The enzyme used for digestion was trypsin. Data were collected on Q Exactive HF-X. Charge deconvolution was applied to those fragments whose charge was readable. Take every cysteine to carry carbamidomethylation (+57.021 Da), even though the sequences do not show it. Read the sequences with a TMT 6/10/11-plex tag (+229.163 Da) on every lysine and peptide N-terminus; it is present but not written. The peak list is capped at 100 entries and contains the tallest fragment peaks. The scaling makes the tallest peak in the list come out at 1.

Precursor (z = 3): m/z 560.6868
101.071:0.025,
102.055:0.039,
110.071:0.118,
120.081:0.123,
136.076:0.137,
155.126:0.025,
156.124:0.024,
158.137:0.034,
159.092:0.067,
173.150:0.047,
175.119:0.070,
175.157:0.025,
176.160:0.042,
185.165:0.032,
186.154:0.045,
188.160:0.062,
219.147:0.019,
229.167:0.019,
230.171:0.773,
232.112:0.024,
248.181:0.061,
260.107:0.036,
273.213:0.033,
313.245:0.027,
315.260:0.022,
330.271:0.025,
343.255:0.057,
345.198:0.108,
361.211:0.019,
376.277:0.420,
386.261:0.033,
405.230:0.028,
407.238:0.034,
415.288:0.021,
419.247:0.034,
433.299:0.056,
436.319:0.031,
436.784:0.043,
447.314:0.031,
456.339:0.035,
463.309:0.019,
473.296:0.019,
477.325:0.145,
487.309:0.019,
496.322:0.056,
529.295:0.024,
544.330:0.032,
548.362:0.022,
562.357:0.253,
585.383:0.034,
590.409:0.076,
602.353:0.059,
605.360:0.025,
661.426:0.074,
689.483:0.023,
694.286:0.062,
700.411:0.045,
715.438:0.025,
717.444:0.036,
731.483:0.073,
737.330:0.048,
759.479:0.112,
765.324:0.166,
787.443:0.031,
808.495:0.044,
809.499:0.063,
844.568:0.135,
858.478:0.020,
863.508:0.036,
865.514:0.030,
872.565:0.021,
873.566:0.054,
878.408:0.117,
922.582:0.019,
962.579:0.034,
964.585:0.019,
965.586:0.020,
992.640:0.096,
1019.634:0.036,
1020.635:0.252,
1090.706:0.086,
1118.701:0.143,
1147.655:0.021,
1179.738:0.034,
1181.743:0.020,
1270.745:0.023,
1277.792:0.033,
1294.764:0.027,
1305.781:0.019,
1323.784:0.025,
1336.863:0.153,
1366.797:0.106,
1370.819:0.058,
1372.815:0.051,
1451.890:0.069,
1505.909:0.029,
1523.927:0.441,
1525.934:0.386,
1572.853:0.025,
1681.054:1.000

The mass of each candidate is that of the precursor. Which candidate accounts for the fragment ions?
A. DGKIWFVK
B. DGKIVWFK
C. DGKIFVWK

Answer: C
Matches among the b and y ions: 6 for A, 6 for B and 10 for C.

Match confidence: 0.99
Peak identities:
376.277  y1
562.357  y2
661.426  y3
808.495  y4
345.198  b1
759.479  b3
872.565  b4
436.784  b4++
1019.634  b5
1118.701  b6
731.483  a3
844.568  a4
1090.706  a6
120.081  F immonium
159.092  W immonium
230.171  intact tag